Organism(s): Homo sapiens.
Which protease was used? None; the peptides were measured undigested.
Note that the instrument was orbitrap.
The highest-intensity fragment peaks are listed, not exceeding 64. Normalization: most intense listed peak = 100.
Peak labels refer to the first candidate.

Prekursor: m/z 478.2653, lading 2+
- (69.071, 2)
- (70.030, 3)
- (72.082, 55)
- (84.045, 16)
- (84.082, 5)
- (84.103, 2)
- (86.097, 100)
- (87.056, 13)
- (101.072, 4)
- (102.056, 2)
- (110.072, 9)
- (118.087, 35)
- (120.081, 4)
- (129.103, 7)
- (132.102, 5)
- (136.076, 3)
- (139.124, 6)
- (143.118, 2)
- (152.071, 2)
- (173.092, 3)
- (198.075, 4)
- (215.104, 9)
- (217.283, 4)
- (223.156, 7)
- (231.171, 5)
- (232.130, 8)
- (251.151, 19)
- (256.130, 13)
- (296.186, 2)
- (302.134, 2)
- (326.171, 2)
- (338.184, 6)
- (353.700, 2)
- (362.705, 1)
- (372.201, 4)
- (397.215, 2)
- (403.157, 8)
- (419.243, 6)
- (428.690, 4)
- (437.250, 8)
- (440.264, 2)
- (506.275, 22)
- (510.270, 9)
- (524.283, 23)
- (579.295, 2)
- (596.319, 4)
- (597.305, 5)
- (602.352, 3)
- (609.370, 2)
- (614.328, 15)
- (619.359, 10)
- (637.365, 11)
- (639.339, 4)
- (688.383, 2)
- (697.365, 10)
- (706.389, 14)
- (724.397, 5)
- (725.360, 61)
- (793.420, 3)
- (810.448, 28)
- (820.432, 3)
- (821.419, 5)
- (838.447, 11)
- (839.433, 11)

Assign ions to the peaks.
72.082  imm V
84.045  a1
86.097  imm L/I
101.072  imm Q
102.056  imm E
118.087  y1
231.171  y2
326.171  a3
372.201  internal-RSQ
510.270  b4
579.295  b5-H2O
597.305  b5
697.365  a6
725.360  b6
810.448  a7
820.432  b7-H2O
821.419  b7-NH3
838.447  b7

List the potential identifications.
* (pyro)-QEIRSQIV | 0.90
* PGVQAGSQLV | 0.05
The fragments do not clearly separate these candidates.

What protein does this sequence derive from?
Death-associated protein kinase 1 (DAPK1, P53355), residues 949 to 956.

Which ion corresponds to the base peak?
m/z 86.097 is identified as imm L/I, representing the immonium ion of leucine or isoleucine.